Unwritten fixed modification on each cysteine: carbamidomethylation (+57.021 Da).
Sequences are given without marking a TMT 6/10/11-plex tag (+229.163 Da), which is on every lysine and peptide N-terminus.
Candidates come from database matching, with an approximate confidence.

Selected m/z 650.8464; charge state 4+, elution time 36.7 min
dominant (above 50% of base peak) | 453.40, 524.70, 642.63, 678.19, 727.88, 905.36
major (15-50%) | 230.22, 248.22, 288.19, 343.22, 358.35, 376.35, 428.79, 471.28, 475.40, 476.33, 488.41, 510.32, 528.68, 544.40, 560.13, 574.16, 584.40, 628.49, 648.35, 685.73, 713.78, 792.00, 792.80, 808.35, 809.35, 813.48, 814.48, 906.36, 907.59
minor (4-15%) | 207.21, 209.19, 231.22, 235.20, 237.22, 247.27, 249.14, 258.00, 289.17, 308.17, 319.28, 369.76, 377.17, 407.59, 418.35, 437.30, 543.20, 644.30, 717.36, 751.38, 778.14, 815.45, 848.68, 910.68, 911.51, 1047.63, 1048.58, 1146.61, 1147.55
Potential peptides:
1. QLLTQPHVHAVELPCCAELR (confidence 99%)
Modifications: only the fixed ones | Elemental formula: C110[13C]4H187N32[15N]O32S2 | Monoisotopic mass: 2599.3566 Da | Precursor error: -0.0 ppm | Share of listed intensity explained: 55% | Bonds covered: 17 of 19 | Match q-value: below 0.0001 | Protein match: Telomerase protein component 1 (Tep1, P97499) | Residues whose order the peaks leave open: T4-Q5, L19-R20
Peak labels: 642.63: b9++, 678.19: b10++, 905.36: y7+, 453.40: y7++ or b2-H2O+, 727.88: y12++ or b11++, 906.36: y7+ M+1, 808.35: y6+, 792.00: b12++, 574.16: b8++ or y9++, 813.48: b5+, 648.35: y5+, 288.19: y2+, 814.48: b5+ M+1, 471.28: b2+, 584.40: b3+, 488.41: y4+, 809.35: y6+ M+1, 358.35: b1+, 1147.55: y9+, 1047.63: b7+, 848.68: b13++, 1146.61: b8+, 209.19: y3++, 1048.58: b7+ M+1, 910.68: b6+

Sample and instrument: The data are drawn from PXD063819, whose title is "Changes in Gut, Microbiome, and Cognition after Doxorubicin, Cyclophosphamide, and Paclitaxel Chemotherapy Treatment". Sample organism: Mus musculus. Cleaved with trypsin. The measurements were made on Orbitrap Eclipse. MS2 resolution: low (0.5 m/z tolerance).